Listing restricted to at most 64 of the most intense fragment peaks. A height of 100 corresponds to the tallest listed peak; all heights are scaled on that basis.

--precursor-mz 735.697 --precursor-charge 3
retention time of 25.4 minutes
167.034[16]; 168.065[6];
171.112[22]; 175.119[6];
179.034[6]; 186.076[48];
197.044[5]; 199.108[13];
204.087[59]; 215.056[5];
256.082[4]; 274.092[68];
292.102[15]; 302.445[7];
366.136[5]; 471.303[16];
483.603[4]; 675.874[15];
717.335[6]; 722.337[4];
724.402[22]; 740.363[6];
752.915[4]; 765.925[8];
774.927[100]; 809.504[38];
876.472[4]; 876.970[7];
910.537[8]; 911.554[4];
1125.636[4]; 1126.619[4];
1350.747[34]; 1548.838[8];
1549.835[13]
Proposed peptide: TPPQSQTPGALPAKR with O-linked sugar of composition HexNAc1Hex1NeuAc1 (+656.228 Da) (unlocalised), 0.90
Measured neutral mass: 2204.069 Da
Peak identities:
167.034[16] "none"; 168.065[6] "ox HexNAc-2H2O";
171.112[22] "a2+"; 175.119[6] "y1+";
179.034[6] "none"; 186.076[48] "ox HexNAc-H2O";
197.044[5] "none"; 199.108[13] "b2+";
204.087[59] "ox HexNAc"; 215.056[5] "none";
256.082[4] "none"; 274.092[68] "ox NeuAc-H2O";
292.102[15] "ox NeuAc"; 302.445[7] "none";
366.136[5] "ox HexHexNAc"; 471.303[16] "y4+";
483.603[4] "none"; 675.874[15] "y13++";
717.335[6] "none"; 722.337[4] "b7-H2O+";
724.402[22] "y14++"; 740.363[6] "b7+";
752.915[4] "none"; 765.925[8] "none";
774.927[100] "Y0++"; 809.504[38] "y8+";
876.472[4] "Y1++"; 876.970[7] "Y1++ iso1";
910.537[8] "y9+"; 911.554[4] "none";
1125.636[4] "y11+"; 1126.619[4] "none";
1350.747[34] "y13+"; 1548.838[8] "Y0+";
1549.835[13] "Y0+ iso1"

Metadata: Sample source (organism): Homo sapiens. Sample conditions: material: depleted plasma; time: baseline; treatment: none (pre-treatment); clinical group: axial spondyloarthritis, responder. Protease: trypsin. Instrument used: Q Exactive HF.